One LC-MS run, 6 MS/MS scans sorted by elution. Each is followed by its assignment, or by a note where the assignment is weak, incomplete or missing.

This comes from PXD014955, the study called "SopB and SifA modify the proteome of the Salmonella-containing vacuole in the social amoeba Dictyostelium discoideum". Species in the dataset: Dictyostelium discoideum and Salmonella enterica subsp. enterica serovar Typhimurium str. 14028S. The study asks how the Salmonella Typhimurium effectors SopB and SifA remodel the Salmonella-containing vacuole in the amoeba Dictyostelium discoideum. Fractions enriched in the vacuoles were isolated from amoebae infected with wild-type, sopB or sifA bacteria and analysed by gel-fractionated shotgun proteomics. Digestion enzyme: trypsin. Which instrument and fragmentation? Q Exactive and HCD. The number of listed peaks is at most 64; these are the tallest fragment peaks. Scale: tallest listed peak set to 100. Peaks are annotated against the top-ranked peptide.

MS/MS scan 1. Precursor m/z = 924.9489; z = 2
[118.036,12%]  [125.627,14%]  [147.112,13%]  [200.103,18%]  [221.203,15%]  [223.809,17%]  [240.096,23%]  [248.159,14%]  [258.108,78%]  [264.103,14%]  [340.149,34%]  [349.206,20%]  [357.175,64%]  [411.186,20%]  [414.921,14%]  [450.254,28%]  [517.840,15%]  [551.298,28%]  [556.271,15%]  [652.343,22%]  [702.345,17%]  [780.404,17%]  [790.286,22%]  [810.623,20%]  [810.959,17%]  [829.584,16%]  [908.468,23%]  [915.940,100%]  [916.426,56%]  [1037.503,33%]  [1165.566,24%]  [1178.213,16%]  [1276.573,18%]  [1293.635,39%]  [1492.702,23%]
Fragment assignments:
147.112  y1 +K
248.159  y2 +T
349.206  y3 +T
450.254  y4 +T
551.298  y5 +T
652.343  y6 +T
780.404  y7 +Q
908.468  y8 +Q
1037.503  y9 +Q[+0.9840]
1165.566  y10 +Q
1293.635  y11 +Q
1492.702  y13 +AQ
258.108  b2 +QE
357.175  b3 +V
556.271  b5 +AQ
702.345  y12-H2O++
240.096  b2-H2O
340.149  b3-NH3
411.186  b4-NH3
915.940  precursor-H2O++
916.426  precursor-NH3++
200.103  internal AQ
Best candidate: QEVAQQQQ[+0.9840]QQTTTTTK
Assignment confidence: high, 90%
Other contenders: QEVAQQQQQ[+0.9840]QTTTTTK [very low, 5%]
The site of the modification is ambiguous.
Mods: deamidation on Q8 | Molecular formula: C74H125N23O32 | Intensity explained: 77% | Backbone bonds with an ion: 13 of 15 | Precursor neutral mass: 1847.883 Da

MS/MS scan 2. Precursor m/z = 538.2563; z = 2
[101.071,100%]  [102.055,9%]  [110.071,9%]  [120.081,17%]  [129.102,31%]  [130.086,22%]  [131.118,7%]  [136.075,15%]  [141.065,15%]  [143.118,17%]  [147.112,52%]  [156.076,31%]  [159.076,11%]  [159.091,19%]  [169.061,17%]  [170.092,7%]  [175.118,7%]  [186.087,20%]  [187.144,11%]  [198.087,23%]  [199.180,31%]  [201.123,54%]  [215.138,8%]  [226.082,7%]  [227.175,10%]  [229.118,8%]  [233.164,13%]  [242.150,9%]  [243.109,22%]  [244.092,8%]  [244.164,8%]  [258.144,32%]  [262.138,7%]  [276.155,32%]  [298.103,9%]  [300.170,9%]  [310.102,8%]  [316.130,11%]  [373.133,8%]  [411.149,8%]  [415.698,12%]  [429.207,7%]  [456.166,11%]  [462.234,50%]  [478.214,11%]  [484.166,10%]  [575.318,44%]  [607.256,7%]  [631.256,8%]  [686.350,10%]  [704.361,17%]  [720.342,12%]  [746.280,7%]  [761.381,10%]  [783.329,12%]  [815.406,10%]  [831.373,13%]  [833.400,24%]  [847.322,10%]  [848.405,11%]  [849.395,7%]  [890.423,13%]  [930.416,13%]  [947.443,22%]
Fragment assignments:
147.112  y1 +K
276.155  y2 +E
462.234  y3 +W
575.318  y4 +L
704.361  y5 +E
833.400  y6 +E
947.443  y7 +N
243.109  b2 +[+57.0215]-AN
129.102  y1-H2O
130.086  y1-NH3
258.144  y2-H2O
686.350  y5-H2O
930.416  y7-NH3
226.082  b2-NH3
484.166  b4-NH3
783.329  b6-NH3
101.071  a1
244.092  internal NE
300.170  internal LW
316.130  internal WE
373.133  internal NEE
102.055  E immonium
159.091  W immonium
Best candidate: [+57.0215]-ANEELWEK
Assignment confidence: moderate, 80%
Other contenders: nothing close
Precursor neutral mass: 1074.498 Da

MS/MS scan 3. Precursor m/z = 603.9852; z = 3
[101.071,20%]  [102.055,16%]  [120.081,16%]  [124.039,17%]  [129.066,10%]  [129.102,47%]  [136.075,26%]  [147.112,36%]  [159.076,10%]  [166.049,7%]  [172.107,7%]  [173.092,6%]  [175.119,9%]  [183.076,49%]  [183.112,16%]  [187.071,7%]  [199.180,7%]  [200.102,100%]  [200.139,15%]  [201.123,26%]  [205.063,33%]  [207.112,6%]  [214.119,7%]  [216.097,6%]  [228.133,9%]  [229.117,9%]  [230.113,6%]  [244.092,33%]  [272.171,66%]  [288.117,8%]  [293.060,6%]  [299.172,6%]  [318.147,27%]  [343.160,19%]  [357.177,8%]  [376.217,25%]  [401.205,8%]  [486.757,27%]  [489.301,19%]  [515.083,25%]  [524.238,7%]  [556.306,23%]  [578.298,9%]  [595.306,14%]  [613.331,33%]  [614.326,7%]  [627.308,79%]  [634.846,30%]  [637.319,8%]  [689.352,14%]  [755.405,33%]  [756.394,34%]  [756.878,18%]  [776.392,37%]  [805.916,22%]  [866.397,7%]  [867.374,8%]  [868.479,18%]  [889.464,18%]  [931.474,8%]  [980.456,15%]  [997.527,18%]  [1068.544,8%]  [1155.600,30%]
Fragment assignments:
175.119  y1 +R
272.171  y2 +P
627.308  y5 +PEE
755.405  y6 +K
868.479  y7 +I
997.527  y8 +Q[+0.9840]
1155.600  y10 +SA
578.298  y10++
634.846  y11++ +L
756.394  y13++ +NE
805.916  y14++ +V
200.102  b2 +AQ
299.172  b3 +V
183.076  b2-NH3
524.238  b5-H2O
637.319  b6-H2O
172.107  a2
159.076  internal SA
183.112  internal LS-H2O
200.139  internal QV-CO
201.123  internal LS
214.119  internal VN
216.097  internal NE-CO
228.133  internal QV
244.092  internal NE
288.117  internal SAQ[+0.9840]
343.160  internal VNE
357.177  internal NEL
401.205  internal ELSA
101.071  Q immonium
102.055  E immonium
Best candidate: AQVNELSAQ[+0.9840]IKPEEPR
Assignment confidence: very high, 99%
Other contenders: nothing close
Mods: deamidation on Q9 | Molecular formula: C77H128N22O28 | Intensity explained: 56% | Backbone bonds with an ion: 10 of 15 | Precursor neutral mass: 1808.934 Da

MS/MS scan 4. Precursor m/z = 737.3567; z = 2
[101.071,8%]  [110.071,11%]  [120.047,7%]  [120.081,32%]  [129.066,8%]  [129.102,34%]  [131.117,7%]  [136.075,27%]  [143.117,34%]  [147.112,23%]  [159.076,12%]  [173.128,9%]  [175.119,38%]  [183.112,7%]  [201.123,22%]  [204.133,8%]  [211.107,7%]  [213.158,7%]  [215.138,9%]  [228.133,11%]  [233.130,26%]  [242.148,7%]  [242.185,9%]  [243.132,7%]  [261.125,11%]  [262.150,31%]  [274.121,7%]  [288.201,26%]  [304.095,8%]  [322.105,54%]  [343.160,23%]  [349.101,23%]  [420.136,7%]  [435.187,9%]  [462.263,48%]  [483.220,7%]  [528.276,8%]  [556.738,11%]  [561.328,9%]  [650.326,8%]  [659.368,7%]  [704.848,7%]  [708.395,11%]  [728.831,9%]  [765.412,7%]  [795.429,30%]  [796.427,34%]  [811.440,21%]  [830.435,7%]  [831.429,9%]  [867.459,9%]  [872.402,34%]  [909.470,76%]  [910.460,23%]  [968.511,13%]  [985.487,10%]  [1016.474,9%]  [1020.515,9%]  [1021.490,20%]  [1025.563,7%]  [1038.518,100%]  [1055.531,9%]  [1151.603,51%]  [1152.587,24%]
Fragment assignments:
175.119  y1 +R
262.150  y2 +S
462.263  y4 +SL
561.328  y5 +V
708.395  y6 +F
795.429  y7 +S
909.470  y8 +N
1038.518  y9 +E
1151.603  y10 +I
322.105  b3 +SSM[+15.9949]
435.187  b4 +I
1020.515  y9-H2O
1021.490  y9-NH3
304.095  b3-H2O
704.848  precursor-CH4SO++
173.128  internal SL-CO
183.112  internal SL-H2O
201.123  internal SL
215.138  internal IE-CO
233.130  internal M[+15.9949]I-CO
243.132  internal IE
261.125  internal M[+15.9949]I
120.081  F immonium
796.427  y7 isotope
Best candidate: SSM[+15.9949]IENSFVSLSR selected as M+1
Assignment confidence: very high, 99%
Other contenders: nothing close
Mods: oxidation on M3 | Molecular formula: C61H101N17O23S | Intensity explained: 55% | Backbone bonds with an ion: 9 of 12 | Precursor neutral mass: 1472.699 Da (M+1 peak)

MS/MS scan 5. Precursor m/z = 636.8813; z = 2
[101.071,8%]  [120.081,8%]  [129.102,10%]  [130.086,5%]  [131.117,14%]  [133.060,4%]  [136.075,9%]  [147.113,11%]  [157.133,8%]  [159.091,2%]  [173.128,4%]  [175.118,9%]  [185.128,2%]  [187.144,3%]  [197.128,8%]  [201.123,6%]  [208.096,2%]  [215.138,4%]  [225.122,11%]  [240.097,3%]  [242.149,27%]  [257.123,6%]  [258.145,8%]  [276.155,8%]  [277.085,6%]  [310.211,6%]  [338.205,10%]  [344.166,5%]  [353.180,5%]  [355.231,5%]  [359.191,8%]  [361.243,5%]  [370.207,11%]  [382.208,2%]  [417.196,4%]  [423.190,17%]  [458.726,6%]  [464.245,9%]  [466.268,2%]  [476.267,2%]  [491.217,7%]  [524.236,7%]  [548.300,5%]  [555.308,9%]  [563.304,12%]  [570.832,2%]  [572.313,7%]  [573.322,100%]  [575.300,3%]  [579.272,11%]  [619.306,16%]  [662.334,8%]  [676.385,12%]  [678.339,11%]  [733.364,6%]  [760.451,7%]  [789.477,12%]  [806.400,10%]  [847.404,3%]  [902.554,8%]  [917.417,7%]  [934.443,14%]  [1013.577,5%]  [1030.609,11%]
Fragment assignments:
147.113  y1 +K
361.243  y3 +TL
476.267  y4 +D
563.304  y5 +S
676.385  y6 +I
789.477  y7 +L
902.554  y8 +L
1030.609  y9 +Q
242.149  b2 +LQ
370.207  b3 +Q
129.102  y1-H2O
130.086  y1-NH3
1013.577  y9-NH3
570.832  y10-H2O++
225.122  b2-NH3
353.180  b3-NH3
466.268  b4-NH3
355.231  internal QLL
417.196  internal ISDT
101.071  Q immonium
Best candidate: LQQLLISDTLK selected as M+1
Assignment confidence: very high, 99%
Other contenders: nothing close
Mods: none | Molecular formula: C57H102N14O18 | Intensity explained: 29% | Backbone bonds with an ion: 8 of 10 | Precursor neutral mass: 1271.748 Da (M+1 peak)

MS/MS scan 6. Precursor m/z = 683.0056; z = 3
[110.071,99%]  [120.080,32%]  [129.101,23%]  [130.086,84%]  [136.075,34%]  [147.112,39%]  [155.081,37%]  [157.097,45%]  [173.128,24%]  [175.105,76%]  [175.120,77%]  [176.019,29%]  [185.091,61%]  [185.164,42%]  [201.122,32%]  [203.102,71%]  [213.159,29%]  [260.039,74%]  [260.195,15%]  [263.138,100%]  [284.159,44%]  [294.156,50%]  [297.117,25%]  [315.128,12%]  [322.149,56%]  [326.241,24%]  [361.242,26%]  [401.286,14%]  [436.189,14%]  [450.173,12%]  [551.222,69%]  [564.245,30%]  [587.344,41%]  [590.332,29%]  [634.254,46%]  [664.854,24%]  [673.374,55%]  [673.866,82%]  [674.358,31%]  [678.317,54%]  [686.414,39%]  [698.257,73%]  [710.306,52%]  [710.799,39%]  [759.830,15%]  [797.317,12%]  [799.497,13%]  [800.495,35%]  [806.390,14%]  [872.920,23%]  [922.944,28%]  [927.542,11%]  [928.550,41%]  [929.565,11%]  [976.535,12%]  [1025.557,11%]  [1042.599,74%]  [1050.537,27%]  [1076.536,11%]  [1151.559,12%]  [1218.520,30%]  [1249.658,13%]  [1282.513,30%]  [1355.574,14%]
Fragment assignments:
175.120  y1 +R
450.173  y3 +C[+57.0215]D
551.222  y4 +T
698.257  y5 +M[+15.9949]
797.317  y6 +V
710.306  y12++
759.830  y13++ +V
872.920  y15++ +LL
203.102  b2 +TT
1249.658  b12
634.254  y5-CH4SO
185.091  b2-H2O
284.159  b3-H2O
175.105  a2
294.156  internal VHG
326.241  internal VLL
110.071  H immonium
Best candidate: TTVLLVHGLDEAVM[+15.9949]TC[+57.0215]DR selected as M+1
Assignment confidence: very high, 99%
Other contenders: nothing close
Mods: oxidation on M14 and carbamidomethylation on C16 | Molecular formula: C85H144N24O30S2 | Intensity explained: 34% | Backbone bonds with an ion: 9 of 17 | Precursor neutral mass: 2045.995 Da (M+1 peak)